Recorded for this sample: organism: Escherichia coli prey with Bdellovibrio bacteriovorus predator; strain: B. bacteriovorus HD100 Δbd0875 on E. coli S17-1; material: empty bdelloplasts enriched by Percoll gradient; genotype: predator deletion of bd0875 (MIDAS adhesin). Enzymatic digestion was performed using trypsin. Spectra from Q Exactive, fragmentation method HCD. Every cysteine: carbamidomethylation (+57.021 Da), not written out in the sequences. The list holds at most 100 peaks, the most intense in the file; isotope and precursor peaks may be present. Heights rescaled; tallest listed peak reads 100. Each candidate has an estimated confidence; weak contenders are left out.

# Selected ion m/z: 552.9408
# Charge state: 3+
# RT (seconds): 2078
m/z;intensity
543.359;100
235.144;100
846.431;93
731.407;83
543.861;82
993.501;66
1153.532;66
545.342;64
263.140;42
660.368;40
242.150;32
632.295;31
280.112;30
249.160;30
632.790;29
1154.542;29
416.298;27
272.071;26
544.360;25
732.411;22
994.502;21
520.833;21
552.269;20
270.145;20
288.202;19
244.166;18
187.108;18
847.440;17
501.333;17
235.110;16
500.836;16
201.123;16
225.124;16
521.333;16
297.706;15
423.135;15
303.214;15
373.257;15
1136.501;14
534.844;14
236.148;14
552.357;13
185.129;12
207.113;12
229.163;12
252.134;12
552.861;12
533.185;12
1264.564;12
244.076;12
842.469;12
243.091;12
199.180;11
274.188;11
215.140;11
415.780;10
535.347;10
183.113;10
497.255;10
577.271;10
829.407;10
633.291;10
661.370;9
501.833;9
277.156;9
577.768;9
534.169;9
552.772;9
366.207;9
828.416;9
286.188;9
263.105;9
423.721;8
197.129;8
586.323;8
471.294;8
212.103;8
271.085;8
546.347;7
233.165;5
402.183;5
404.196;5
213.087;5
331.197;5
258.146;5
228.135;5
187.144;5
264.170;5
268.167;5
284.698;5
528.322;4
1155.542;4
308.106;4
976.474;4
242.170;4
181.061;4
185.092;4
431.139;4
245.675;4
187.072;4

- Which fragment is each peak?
  303.214 (y2), 416.298 (y3), 545.342 (y4), 660.368 (y5), 731.407 (y6), 366.207 (y6^2+), 846.431 (y7), 423.721 (y7^2+), 993.501 (y8), 497.255 (y8^2+), 1153.532 (y9), 577.271 (y9^2+), 263.140 (b2), 286.188 (y2-NH3), 264.170 (y4-H2O^2+), 828.416 (y7-H2O), 829.407 (y7-NH3), 976.474 (y8-NH3), 1136.501 (y9-NH3), 1264.564 (y10-NH3), 632.295 (y10-H2O^2+), 235.144 (a2), 187.072 (internal DA), 235.110 (internal FD-CO), 242.150 (internal LQ), 249.160 (internal YL-CO), 263.105 (internal FD), 277.156 (internal YL), 280.112 (internal CF-CO), 308.106 (internal CF), 402.183 (internal LQC), 423.135 (internal CFD), 431.139 (internal DADE), 236.148 (a2 13C), 546.347 (y4 13C), 577.768 (y9^2+ 13C), 661.370 (y5 13C), 732.411 (y6 13C), 847.440 (y7 13C), 994.502 (y8 13C), 1154.542 (y9 13C), 1155.542 (y9 13C2)

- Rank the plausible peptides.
  - VYLQCFDADELKR (99%)

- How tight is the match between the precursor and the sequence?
  Calc. m/z 552.9399, error +1.7 ppm.

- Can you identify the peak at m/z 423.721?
  m/z 423.721 is due to y7^2+, that is, the last 7 residues (DADELKR), charge 2+.

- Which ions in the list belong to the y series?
  y2, y3, y4, y5, y6, y7, y8 and y9.